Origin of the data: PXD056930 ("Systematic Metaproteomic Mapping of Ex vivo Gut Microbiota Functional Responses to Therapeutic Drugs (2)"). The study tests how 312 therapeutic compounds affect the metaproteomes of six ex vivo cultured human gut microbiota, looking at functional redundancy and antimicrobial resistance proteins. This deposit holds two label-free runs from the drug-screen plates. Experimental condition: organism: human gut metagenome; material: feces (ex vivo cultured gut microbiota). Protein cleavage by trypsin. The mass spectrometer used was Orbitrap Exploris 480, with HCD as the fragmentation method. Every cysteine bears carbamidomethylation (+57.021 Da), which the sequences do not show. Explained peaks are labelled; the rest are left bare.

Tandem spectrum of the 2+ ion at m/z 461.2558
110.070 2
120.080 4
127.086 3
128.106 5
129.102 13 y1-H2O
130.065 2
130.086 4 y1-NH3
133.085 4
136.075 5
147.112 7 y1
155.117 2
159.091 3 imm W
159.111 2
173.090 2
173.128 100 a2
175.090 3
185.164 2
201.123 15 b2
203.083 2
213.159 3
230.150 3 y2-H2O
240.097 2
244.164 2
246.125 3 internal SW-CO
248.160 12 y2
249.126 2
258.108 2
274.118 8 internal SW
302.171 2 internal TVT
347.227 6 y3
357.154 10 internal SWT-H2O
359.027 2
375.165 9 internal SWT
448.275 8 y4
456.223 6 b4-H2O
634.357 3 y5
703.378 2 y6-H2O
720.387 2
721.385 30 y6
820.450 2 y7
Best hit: TVSWTVTK
How sure: confident, 99%
Mods: none
Formula: C42H68N10O13
Error: +0.3 ppm
Matched intensity: 83%
Bonds covered: 7 of 7
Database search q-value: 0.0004
Order not fixed by the main ion series: none